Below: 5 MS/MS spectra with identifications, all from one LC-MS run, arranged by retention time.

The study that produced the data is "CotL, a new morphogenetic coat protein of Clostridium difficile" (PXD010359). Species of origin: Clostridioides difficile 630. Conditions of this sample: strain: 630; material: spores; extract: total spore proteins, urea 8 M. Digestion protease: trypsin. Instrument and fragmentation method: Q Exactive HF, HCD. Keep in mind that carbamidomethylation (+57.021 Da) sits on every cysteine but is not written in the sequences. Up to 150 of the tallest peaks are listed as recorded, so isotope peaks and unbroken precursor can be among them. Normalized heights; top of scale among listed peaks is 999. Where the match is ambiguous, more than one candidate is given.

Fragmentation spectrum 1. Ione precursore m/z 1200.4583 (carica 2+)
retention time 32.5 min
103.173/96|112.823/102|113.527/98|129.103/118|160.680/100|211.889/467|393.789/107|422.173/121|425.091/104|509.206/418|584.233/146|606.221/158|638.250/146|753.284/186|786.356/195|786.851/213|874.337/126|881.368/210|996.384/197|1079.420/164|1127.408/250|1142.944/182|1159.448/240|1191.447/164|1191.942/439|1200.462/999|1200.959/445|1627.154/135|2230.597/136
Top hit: DKSCDEMNFNYDKDESCDK
Confidence: 0.99
Lower-ranked matches: none found
Monoisotopic mass: 2398.8988 Da
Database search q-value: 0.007
From protein: Peroxiredoxin (cotE, Q18BV5)
Organism: Clostridioides difficile
Residues whose order the peaks leave open: K2-D5, E6-F9, C17-K19
Fragment matches: 129.103 y1-H2O | 422.173 y3 | 509.206 y4 | 606.221 b5 | 638.250 y5 | 753.284 y6 | 881.368 y7 | 996.384 y8 | 1127.408 b9 | 1142.944 y18²⁺ | 1159.448 y9 | 1191.447 prec-H2O²⁺ | 1191.942 prec-NH3²⁺ | 1200.462 prec²⁺ | 1200.959 prec²⁺+i

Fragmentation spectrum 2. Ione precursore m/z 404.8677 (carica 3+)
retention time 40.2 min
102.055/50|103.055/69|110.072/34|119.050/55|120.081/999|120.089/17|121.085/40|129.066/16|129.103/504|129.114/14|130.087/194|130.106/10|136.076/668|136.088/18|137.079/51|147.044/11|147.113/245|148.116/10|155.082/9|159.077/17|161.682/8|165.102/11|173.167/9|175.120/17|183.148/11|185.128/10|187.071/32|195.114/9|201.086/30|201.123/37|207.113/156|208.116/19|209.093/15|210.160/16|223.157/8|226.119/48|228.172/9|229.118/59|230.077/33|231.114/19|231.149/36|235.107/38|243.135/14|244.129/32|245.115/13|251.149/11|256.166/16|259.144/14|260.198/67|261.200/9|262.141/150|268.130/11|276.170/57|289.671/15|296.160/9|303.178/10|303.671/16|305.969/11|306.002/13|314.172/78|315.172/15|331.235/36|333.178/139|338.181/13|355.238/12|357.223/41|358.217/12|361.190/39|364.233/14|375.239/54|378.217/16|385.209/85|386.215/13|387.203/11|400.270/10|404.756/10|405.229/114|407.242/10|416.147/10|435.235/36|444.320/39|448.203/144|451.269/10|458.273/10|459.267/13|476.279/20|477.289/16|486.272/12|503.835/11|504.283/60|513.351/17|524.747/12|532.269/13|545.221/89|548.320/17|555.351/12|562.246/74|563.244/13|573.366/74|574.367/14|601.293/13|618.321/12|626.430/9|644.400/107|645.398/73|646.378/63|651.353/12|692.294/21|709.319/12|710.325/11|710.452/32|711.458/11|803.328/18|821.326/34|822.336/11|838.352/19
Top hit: FKVEFNDADK
Confidence: 0.99
Lower-ranked matches: none found
Monoisotopic mass: 1211.5823 Da
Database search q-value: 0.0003
From protein: Electron transfer flavoprotein subunit alpha (etfA3, Q18AQ5)
Organism: Clostridioides difficile
Residues whose order the peaks leave open: F1-K2
Fragment matches: 102.055 immonium E | 120.081 immonium F | 121.085 immonium F+i | 129.103 y1-H2O | 130.087 y1-NH3 | 130.106 y1-H2O+i | 147.113 y1 | 148.116 y1+i | 159.077 int DA-CO | 187.071 int DA | 201.123 int VE-CO | 228.172 int KV | 229.118 int VE | 230.077 int ND | 244.129 y2-H2O | 245.115 y2-NH3 | 259.144 b2-NH3 | 262.141 y2 | 276.170 b2 | 333.178 y3 | 357.223 b3-H2O | 358.217 b3-NH3 | 375.239 b3 | 448.203 y4 | 486.272 b4-H2O | 504.283 b4 | 524.747 b9-H2O²⁺ | 545.221 y5-NH3 | 562.246 y5 | 651.353 b5 | 692.294 y6-NH3 | 709.319 y6 | 710.325 y6+i | 821.326 y7-NH3 | 822.336 y7-NH3+i | 838.352 y7

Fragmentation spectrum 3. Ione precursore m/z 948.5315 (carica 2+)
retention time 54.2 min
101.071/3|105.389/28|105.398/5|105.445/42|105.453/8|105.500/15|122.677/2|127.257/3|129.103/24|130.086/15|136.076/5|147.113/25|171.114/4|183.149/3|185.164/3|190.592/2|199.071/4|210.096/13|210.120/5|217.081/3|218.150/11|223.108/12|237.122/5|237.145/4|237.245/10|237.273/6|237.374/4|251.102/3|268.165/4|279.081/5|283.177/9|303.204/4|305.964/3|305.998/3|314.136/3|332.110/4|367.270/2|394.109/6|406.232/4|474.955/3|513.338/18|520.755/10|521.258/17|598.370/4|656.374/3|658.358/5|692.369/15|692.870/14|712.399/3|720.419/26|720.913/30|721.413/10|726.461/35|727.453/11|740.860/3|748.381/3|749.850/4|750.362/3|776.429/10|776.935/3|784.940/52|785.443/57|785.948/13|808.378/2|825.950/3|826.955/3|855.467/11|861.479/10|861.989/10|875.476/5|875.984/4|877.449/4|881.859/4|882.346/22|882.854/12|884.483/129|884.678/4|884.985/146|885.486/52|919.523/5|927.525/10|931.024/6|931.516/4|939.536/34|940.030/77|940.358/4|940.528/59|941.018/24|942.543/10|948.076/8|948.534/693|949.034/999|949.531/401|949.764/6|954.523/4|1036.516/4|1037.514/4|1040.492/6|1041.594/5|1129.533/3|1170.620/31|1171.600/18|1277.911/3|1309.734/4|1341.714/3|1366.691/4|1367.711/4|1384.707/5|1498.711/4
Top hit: LVDELREVSEGRPIGVK
Confidence: 0.99
Lower-ranked matches: none found
Monoisotopic mass: 1895.0476 Da
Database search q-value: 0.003
From protein: Oxidative stress glutamate synthase (CD630_08280, Q18A21)
Organism: Clostridioides difficile
Residues whose order the peaks leave open: L1-D3, L5-E7, S9-E10, G11-R12, P13-I14
Fragment matches: 129.103 y1-H2O | 130.086 y1-NH3 | 147.113 y1 | 185.164 a2 | 268.165 int PIG | 303.204 y3 | 513.338 y5 | 692.369 b12²⁺ | 692.870 b12²⁺+i | 720.419 y13²⁺ | 726.461 y7 | 776.429 y14-NH3²⁺ | 776.935 y14-NH3²⁺+i | 784.940 y14²⁺ | 785.443 y14²⁺+i | 785.948 y14²⁺+2i | 825.950 b15²⁺ | 855.467 b7 | 875.476 b16²⁺ | 875.984 b16²⁺+i | 939.536 prec-H2O²⁺ | 940.030 prec-NH3²⁺ | 940.528 prec-NH3²⁺+i | 942.543 y9 | 948.534 prec²⁺ | 949.034 prec²⁺+i | 949.531 prec²⁺+2i | 954.523 b8 | 1041.594 y10 | 1170.620 b10 | 1309.734 y12-NH3 | 1366.691 b12-NH3

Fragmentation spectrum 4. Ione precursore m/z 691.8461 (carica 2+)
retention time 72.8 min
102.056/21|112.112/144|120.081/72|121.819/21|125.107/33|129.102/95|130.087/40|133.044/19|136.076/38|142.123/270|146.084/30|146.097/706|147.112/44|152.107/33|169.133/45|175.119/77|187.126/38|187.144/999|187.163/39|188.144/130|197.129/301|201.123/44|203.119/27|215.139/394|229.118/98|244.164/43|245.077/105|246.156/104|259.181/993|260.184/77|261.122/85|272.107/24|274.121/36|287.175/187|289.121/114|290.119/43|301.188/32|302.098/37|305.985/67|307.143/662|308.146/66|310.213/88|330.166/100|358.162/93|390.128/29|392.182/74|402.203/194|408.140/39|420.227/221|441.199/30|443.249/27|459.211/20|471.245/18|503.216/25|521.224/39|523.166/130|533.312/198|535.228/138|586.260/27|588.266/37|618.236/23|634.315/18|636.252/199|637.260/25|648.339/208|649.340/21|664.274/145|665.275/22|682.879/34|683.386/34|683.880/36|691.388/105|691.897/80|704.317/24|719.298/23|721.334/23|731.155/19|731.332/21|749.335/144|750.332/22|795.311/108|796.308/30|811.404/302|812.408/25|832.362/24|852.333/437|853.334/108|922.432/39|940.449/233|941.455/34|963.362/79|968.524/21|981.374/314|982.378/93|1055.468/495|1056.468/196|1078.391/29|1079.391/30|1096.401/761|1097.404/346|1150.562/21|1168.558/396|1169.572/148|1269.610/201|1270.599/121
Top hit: ITLDEYDLICK
Confidence: 0.99
Lower-ranked matches: none found
Monoisotopic mass: 1381.6799 Da
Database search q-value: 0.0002
From protein: Uncharacterized protein (CD630_27160, Q183F1)
Organism: Clostridioides difficile
Residues whose order the peaks leave open: none
Fragment matches: 102.056 immonium E | 129.102 y1-H2O | 130.087 y1-NH3 | 133.044 immonium C(cam) | 136.076 immonium Y | 147.112 y1 | 187.144 a2 | 197.129 b2-H2O | 201.123 int LD-CO | 215.139 b2 | 229.118 int LD | 245.077 int DE | 274.121 int IC | 290.119 y2-NH3 | 307.143 y2 | 308.146 y2+i | 310.213 b3-H2O | 330.166 int TLD | 358.162 int LDE | 390.128 int DEY-H2O | 392.182 int YDL | 408.140 int DEY | 420.227 y3 | 443.249 b4 | 459.211 int TLDE | 521.224 int LDEY | 523.166 int DEYD | 533.312 y4 | 648.339 y5 | 649.340 y5+i | 811.404 y6 | 812.408 y6+i | 832.362 b7-H2O | 922.432 y7-H2O | 940.449 y7 | 941.455 y7+i | 1055.468 y8 | 1056.468 y8+i | 1168.558 y9 | 1269.610 y10

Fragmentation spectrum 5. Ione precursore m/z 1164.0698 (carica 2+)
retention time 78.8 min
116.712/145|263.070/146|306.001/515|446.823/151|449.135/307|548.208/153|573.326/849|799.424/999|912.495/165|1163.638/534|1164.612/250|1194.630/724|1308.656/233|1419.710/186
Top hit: M[+15.9949]DGEVVMIQNPANLPEPSEIK
Confidence: 0.90
Lower-ranked matches: none found
Monoisotopic mass: 2326.1185 Da
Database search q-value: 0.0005
From protein: Elongation factor 4 (lepA, Q182F4)
Organism: Clostridioides difficile
Residues whose order the peaks leave open: M1-D2, G3-E4, V6-Q9, P11-N13, P15-E16, P17-K21
Fragment matches: 263.070 b2 | 449.135 b4 | 548.208 b5 | 573.326 y5 | 799.424 y7 | 912.495 y8 | 1194.630 y11 | 1308.656 y12 | 1419.710 y13-NH3